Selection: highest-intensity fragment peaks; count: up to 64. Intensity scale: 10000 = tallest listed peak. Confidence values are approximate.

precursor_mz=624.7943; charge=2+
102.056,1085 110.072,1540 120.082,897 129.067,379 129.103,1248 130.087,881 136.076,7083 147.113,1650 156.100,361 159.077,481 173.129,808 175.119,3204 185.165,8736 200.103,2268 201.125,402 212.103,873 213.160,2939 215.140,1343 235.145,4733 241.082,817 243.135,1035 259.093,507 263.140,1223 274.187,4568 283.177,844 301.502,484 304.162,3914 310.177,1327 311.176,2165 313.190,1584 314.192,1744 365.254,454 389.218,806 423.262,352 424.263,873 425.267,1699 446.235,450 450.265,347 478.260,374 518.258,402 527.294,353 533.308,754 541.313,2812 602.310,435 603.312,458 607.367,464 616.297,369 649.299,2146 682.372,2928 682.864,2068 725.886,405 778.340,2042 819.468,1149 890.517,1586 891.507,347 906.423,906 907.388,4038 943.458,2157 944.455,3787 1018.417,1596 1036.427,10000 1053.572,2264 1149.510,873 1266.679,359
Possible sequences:
1. VIEEEMEDVR (confidence 99%)
Modified residues: none; Molecular formula: C51H85N13O21S; Mass error: +2.9 ppm; Explained intensity: 38%; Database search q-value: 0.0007; Protein match: DAP3 binding cell death enhancer 1 (DELE, A0A8V0YIR0); Location: 576-585; Residues whose order the peaks leave open: none
Explained peaks: 1036.427: y8, 185.165: a2, 274.187: y2, 907.388: y7, 175.119: y1, 213.160: b2, 649.299: y5, 778.340: y6, 1018.417: y8-H2O, 102.056: E immonium, 1149.510: y9, 389.218: y3, 518.258: y4

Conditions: Sample conditions: organism: Gallus gallus; fraction: high-pH fraction 7. Proteins were proteolysed with trypsin. Instrument and fragmentation method: Q Exactive, HCD.